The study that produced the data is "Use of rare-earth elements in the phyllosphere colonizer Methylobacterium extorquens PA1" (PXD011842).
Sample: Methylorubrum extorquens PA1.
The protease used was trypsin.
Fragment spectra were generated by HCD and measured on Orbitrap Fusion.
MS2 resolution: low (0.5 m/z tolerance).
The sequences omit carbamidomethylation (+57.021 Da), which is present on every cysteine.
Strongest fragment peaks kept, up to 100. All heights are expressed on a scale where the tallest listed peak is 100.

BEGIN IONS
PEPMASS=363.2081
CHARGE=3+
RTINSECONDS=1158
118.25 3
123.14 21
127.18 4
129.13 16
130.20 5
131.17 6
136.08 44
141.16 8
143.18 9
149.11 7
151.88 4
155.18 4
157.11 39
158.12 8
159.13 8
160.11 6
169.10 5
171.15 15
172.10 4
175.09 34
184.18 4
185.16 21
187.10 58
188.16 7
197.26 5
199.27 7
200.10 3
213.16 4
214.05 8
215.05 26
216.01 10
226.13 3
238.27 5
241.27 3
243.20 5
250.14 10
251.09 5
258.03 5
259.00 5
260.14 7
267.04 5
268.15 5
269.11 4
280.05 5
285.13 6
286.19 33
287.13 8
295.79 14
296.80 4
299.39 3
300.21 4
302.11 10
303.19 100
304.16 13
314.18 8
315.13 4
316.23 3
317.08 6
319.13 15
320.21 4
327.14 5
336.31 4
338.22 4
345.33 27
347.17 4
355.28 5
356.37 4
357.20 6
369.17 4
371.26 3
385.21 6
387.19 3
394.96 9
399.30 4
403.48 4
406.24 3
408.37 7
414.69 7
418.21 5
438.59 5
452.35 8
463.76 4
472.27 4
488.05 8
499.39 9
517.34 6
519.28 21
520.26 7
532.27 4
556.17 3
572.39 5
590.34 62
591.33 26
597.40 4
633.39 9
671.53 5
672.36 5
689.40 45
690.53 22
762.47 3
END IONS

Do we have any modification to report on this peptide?
No modifications to list.

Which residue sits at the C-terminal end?
R (arginine).

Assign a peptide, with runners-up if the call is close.
LADVVATDKR
Confidence in the match: confident
Other contenders: none

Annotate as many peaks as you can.
175.09 is y1; 303.19 is y2; 418.21 is y3; 519.28 is y4; 590.34 is y5; 295.79 is y5^2; 689.40 is y6; 345.33 is y6^2; 394.96 is y7^2; 452.35 is y8^2; 302.11 is y8^3; 185.16 is b2; 300.21 is b3; 399.30 is b4; 250.14 is b5^2; 286.19 is y2-NH3; 157.11 is a2 or y1-H2O; 520.26 is y4+i; 591.33 is y5+i; 690.53 is y6+i